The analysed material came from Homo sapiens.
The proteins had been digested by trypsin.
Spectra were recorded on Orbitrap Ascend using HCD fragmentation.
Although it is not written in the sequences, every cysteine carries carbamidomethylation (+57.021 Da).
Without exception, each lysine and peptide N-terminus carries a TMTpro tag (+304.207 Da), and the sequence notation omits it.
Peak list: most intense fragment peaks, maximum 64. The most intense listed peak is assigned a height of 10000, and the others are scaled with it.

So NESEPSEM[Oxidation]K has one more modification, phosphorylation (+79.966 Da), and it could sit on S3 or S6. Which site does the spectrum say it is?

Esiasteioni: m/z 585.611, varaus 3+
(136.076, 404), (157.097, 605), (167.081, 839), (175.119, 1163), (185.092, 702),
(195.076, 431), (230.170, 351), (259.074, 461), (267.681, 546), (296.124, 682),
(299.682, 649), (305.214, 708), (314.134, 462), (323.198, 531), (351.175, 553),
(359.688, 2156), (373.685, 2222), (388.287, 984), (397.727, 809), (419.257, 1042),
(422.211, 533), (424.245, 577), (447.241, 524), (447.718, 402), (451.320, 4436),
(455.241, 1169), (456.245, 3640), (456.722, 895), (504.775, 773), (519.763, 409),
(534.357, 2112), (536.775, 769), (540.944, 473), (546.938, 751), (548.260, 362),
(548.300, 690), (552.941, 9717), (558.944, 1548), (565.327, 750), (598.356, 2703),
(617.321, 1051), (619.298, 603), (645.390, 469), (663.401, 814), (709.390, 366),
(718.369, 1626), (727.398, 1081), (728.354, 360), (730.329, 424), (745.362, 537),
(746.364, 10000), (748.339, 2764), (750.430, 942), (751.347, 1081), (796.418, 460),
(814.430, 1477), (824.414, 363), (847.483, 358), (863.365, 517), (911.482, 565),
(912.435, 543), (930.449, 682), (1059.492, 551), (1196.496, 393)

S3 accounts for y5(2+) at 456.245, y4 at 814.430 and y5 at 911.482, which S6 cannot do. The modification is on S3: NES[Phospho]EPSEM[Oxidation]K.

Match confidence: confident
Fragment assignments: internal PS-CO (157.097) | internal PS-H2O (167.081) | internal PS (185.092) | y2-CH4SO(2+) (267.681) | internal EPS-H2O (296.124) | y2(2+) (299.682) | tag ion (305.214) | internal EPS (314.134) | b1 (419.257) | y5-CH4SO(2+) (424.245) | y5-H2O(2+) (447.241) | y1 (451.320) | y5(2+) (456.245) | y2-CH4SO (534.357) | b2 (548.300) | y2 (598.356) | b3-H3PO4 (617.321) | y3-CH4SO (663.401) | y3-H2O (709.390) | y3 (727.398) | b4-H3PO4 (746.364) | y4-CH4SO (750.430) | y4-H2O (796.418) | y4 (814.430) | y5-CH4SO (847.483) | y5 (911.482) | b6-H3PO4 (930.449) | b7-H3PO4 (1059.492)